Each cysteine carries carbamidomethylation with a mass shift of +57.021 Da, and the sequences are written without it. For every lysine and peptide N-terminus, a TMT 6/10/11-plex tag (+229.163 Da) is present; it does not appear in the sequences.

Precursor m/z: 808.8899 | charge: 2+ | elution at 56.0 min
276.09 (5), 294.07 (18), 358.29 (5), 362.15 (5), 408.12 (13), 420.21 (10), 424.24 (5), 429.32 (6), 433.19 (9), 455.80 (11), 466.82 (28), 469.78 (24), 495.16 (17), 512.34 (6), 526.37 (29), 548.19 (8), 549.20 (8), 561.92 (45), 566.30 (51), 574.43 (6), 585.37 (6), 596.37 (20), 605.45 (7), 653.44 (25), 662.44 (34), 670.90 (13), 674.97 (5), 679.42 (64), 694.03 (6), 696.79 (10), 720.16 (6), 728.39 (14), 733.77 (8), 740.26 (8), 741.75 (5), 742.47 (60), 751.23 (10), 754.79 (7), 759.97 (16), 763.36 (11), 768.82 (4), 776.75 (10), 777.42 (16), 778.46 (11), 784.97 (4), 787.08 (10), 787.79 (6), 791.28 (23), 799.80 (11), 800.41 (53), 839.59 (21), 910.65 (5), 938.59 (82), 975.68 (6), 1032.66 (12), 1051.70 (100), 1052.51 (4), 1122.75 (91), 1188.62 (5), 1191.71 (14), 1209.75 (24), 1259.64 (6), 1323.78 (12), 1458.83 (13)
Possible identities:
- QAHLCVLASNCD - 0.99
Mods: only the fixed ones; Calculated mass: 1615.7650 Da; Intensity explained: 61%; Bonds covered: 8 of 11; Protein's organism: Homo sapiens; Observed mass: 1615.765 Da
Ions assigned: 1051.70: y9 or b7 | 1122.75: b8 | 938.59: y8 or b6 | 679.42: y6 or b4 | 742.47: b11++ | 566.30: y5 | 561.92: b8++ | 662.44: b4-NH3 or b10++ | 526.37: b7++ | 1209.75: b9 | 839.59: b5 | 294.07: y2 | 495.16: y4 | 1191.71: b9-H2O | 408.12: y3 | 1323.78: b10 | 799.80: prec-H2O++ | 605.45: b9++ | 429.32: b2 | 1259.64: y11 | 358.29: b1 | 1188.62: y10 | 910.65: a6 | 276.09: y2-H2O

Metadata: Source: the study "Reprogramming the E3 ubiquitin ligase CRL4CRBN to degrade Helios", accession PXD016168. Sample organism: Homo sapiens. Sample details: run type: fraction series; strain: Jurkat; material: cells; health: T-cell acute lymphoblastic leukemia cell line; time: 4 hours; tmt channels: vehicle (DMSO) x3, ALV1 1 µM, ALV2 1 µM; fraction: 13. Enzyme used for proteolysis: trypsin. Precursors were fragmented using CID; instrument: Orbitrap Fusion Lumos. Fragment tolerance: 0.5 m/z.